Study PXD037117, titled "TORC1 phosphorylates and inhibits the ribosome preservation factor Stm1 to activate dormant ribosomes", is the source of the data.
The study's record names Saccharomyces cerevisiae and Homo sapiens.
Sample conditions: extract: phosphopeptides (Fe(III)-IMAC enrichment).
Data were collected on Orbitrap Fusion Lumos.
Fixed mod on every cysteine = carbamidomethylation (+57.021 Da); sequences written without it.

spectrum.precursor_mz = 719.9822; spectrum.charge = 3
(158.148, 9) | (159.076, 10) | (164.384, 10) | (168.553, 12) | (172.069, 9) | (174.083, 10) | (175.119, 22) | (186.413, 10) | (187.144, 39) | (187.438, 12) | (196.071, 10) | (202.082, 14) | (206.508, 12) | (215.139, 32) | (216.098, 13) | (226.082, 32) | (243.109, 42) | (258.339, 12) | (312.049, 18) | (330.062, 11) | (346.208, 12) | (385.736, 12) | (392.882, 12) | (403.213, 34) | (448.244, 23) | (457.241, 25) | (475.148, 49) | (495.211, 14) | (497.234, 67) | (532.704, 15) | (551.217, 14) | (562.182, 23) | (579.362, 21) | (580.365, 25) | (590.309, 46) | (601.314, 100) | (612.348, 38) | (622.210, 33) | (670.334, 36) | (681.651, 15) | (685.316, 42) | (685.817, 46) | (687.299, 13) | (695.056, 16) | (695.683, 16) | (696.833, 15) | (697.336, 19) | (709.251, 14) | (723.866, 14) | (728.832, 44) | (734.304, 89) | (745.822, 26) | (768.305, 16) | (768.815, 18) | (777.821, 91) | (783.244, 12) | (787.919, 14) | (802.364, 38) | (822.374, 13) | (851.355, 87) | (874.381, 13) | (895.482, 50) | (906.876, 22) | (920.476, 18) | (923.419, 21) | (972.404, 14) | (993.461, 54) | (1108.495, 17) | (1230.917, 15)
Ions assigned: 175.119: y1, 403.213: y3, 601.314: y5, 768.305: y6, 993.461: y8, 497.234: y8^2+, 1108.495: y9, 734.304: y12^2+, 777.821: y13^2+, 851.355: y14^2+, 972.404: y16^2+, 215.139: b2, 457.241: b4, 670.334: y6-H3PO4, 895.482: y8-H3PO4, 448.244: y8-H3PO4^2+, 685.316: y12-H3PO4^2+, 728.832: y13-H3PO4^2+, 745.822: y13-CH4SO^2+, 768.815: y13-H2O^2+, 802.364: y14-H3PO4^2+, 906.876: y15-NH3^2+, 923.419: y16-H3PO4^2+, 187.144: a2, 216.098: int TN, 243.109: int NQ, 475.148: int PM[Oxidation]DD, 685.817: y12-H3PO4^2+ isotope
Likeliest peptide: LTNQFSPM[Oxidation]DDPKS[Phospho]PTPMR
Est. probability: 95%
Mods: oxidation on M8 and phosphorylation on S13
Formula: C88H141N24O33PS2
Theoretical neutral mass: 2156.9272 Da
Matched intensity: 64%
Measured neutral mass: 2156.925 Da